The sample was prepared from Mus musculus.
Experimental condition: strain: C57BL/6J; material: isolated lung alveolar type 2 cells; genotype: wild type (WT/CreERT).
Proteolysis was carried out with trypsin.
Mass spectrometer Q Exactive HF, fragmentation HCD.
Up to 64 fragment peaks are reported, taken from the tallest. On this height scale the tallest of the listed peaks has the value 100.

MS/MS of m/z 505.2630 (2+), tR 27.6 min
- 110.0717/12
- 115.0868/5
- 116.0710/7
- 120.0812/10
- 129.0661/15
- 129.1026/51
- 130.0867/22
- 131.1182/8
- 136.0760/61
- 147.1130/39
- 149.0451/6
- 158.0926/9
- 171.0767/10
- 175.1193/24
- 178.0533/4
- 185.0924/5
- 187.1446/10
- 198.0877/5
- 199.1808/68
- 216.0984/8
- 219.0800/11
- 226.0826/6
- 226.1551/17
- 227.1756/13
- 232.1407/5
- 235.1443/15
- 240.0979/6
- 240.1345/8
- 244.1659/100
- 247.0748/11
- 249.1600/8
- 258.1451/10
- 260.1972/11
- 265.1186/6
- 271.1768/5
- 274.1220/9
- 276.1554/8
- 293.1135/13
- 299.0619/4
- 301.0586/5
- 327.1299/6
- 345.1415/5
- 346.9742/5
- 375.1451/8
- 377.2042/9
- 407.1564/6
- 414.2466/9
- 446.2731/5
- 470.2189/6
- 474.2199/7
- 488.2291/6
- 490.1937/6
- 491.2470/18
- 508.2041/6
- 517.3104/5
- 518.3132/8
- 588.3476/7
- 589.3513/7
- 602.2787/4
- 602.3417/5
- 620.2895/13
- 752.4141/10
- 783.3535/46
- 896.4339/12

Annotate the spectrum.
ion	m/z
y1	147.1130
y2	276.1554
y3	377.2042
y4	491.2470
y5	620.2895
y6	783.3535
y7	896.4339
b2	227.1756
y1-H2O	129.1026
y1-NH3	130.0867
y2-H2O	258.1451
y4-NH3	474.2199
y5-H2O	602.2787
a2	199.1808
internal ENT-H2O	327.1299
internal ENT	345.1415
internal YEN	407.1564
internal YENT	508.2041
immonium Y	136.0760

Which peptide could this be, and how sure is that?
LLYENTEK, 99%